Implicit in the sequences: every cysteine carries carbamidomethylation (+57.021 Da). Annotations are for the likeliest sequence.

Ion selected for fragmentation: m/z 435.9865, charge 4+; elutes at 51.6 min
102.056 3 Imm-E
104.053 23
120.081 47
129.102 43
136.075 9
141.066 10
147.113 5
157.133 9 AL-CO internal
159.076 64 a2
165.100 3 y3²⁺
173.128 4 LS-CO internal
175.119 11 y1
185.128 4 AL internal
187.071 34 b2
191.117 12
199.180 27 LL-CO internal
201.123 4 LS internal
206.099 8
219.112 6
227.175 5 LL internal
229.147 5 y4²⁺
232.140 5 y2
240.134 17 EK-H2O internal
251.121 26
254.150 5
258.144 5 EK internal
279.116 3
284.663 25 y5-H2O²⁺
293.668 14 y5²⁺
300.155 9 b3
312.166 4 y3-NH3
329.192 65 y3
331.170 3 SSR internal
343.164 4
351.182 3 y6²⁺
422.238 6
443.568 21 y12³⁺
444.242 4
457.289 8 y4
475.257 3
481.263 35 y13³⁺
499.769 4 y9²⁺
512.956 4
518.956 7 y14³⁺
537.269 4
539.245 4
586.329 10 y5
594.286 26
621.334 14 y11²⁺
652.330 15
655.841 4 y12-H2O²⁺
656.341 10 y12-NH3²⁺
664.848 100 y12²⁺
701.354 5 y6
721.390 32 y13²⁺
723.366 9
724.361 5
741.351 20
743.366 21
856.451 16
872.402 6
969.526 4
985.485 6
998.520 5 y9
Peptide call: DALLSSRPSLDEKPGR
Conf.: 99%
Molecular formula: C73H125N23O26; Cleavages seen: 11 of 15; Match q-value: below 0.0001; Precursor neutral mass: 1739.917 Da; Residues the ladder does not order: D1-A2, S6-R7, P8-L10
Probable co-eluting peptide: MFGDFQK, charge 2, m/z 436.70; its peaks: y1 147.113, b2 279.116, y3 422.238, y4 537.269, y5 594.286, y6 741.351

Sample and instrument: Sample source (organism): Marchantia polymorpha. The sample: run type: fraction series; material: thallus with rhizoids; pooled conditions: Tak-1, Tak-2, Mpfer-1, Mpmri-1; extract: strong cation exchange fractionation; fraction: SCX fraction 8. The proteins were cleaved with trypsin. Instrument and fragmentation method: Q Exactive Plus, HCD.